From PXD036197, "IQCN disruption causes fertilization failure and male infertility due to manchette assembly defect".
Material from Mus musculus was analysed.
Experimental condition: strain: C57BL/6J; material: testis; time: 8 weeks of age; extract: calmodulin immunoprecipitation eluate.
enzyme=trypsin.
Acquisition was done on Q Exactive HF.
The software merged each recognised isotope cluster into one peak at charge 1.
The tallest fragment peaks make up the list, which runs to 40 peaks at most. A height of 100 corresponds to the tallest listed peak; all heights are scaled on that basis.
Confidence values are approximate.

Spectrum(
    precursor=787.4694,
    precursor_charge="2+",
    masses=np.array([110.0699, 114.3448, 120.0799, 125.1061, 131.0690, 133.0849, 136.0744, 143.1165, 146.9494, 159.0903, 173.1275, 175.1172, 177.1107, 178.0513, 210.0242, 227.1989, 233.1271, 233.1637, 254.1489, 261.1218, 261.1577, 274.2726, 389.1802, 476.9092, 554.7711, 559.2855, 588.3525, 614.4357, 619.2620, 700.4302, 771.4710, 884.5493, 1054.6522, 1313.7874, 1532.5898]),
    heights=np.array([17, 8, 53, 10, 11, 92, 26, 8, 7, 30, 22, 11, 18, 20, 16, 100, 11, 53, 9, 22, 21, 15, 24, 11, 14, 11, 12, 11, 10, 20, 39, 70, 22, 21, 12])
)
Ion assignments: y1 (175.1172), y6 (700.4302), y7 (771.4710), y8 (884.5493), y10 (1054.6522), b2 (261.1577), b6-H2O (559.2855), a2 (233.1637), imm(F) (120.0799)
Potential peptides:
#1 FITGTGILALVEALR 90%
Calculated mass: 1572.9239 Da
Error: +0.2 ppm
Matched intensity: 35%
Bond coverage: 6 of 14
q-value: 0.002
Protein: Tropomodulin-2 (Tmod2, Q9JKK7)
Protein's organism: Mus musculus
Neutral mass: 1572.924 Da
Peptide ends: one end was not made by the enzyme
Order not shown by the fragments: F1-I2, T3-T5, G6-I7, L10-L14